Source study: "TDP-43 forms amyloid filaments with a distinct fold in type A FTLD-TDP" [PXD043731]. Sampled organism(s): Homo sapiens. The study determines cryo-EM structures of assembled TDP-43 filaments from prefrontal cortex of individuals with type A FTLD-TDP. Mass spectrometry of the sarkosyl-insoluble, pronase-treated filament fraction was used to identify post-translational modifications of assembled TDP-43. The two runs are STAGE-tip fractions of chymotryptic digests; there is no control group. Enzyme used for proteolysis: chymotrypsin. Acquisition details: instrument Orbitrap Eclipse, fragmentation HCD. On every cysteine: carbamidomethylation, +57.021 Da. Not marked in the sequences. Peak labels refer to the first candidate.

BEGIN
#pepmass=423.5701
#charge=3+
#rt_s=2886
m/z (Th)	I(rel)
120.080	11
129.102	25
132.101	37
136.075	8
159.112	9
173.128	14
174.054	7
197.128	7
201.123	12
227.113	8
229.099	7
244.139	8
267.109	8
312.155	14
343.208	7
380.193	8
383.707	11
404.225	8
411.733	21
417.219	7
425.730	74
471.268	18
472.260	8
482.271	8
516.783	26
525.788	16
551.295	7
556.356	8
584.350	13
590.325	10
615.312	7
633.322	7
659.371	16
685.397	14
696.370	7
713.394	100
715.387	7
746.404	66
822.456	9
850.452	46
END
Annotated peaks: 132.101 is y(1) +L; 244.139 is b(2) +SR; 343.208 is b(3) +V; 471.268 is b(4) +Q; 584.350 is b(5) +I; 713.394 is b(6) +E; 850.452 is b(7) +H; 425.730 is b(7)++; 482.271 is b(8)++ +I; 525.788 is b(9)++ +S; 201.123 is y(2)-H2O; 227.113 is b(2)-NH3; 696.370 is b(6)-NH3; 417.219 is b(7)-NH3++; 516.783 is b(9)-H2O++; 556.356 is a(5); 685.397 is a(6); 822.456 is a(7); 267.109 is int EH; 380.193 is int IEH
Peptide: SRVQIEHISSL, 0.99
Mods: none; Chemical formula: C54H93N17O18; Monoisotopic mass: 1267.6884 Da; Intensity explained: 61%; Bond coverage: 9 of 10; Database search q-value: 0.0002; Protein match: 26S proteasome non-ATPase regulatory subunit 11 (PSMD11, O00231); Protein's organism: Homo sapiens